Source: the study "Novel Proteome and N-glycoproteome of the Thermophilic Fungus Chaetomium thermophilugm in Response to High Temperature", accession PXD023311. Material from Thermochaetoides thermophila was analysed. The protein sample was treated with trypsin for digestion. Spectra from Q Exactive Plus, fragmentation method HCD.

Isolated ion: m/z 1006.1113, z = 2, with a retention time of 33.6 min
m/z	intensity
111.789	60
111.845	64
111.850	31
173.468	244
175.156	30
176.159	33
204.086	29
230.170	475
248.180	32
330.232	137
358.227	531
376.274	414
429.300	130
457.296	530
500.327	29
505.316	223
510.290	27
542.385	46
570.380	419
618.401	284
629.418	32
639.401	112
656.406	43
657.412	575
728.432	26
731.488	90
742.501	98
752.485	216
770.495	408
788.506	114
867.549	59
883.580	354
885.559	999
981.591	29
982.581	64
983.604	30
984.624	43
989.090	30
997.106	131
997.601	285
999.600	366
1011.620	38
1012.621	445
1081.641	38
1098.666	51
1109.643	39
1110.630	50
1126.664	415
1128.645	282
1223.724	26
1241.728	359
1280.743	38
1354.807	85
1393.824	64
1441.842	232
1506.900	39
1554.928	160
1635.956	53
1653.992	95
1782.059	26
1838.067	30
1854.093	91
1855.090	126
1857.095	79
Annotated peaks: 230.17 [whole tag], 330.23 [a1], 358.23 [b1], 376.27 [y1], 429.30 [a2], 457.30 [b2], 505.32 [y2], 510.29 [int PGLLE], 542.39 [a3], 570.38 [b3], 618.40 [y3], 629.42 [a4], 639.40 [b4-H2O], 657.41 [b4], 731.49 [y4], 742.50 [a5], 752.49 [b5-H2O], 770.50 [b5], 788.51 [y5], 867.55 [y6-H2O], 883.58 [b6], 885.56 [y6], 981.59 [y7-H2O], 982.58 [y7-NH3], 984.62 [a7], 997.11 [precursor-H2O^2], 997.60 [precursor-NH3^2], 999.60 [y7], 1012.62 [b7], 1098.67 [a8], 1109.64 [b8-NH3], 1110.63 [y8-H2O], 1126.66 [b8], 1128.65 [y8], 1223.72 [b9], 1241.73 [y9], 1280.74 [b10], 1354.81 [y10], 1393.82 [b11], 1441.84 [y11], 1506.90 [b12], 1554.93 [y12], 1635.96 [b13], 1653.99 [y13]
Possible identities: {"[+229.1629]-QVLSILENPGLLEK[+229.1629]": "secure"}
Mods: a TMT 6/10/11-plex tag on the N-terminus and a TMT 6/10/11-plex tag on K14; Precursor error: -2.5 ppm; Share of listed intensity explained: 90%; Bonds covered: 13 of 13; Protein match: Glutamate pyruvate transaminase (CTHT_0044020, G0S8Z8); Location: 75-88; Taxon: Chaetomium thermophilum; Residues whose order the peaks leave open: none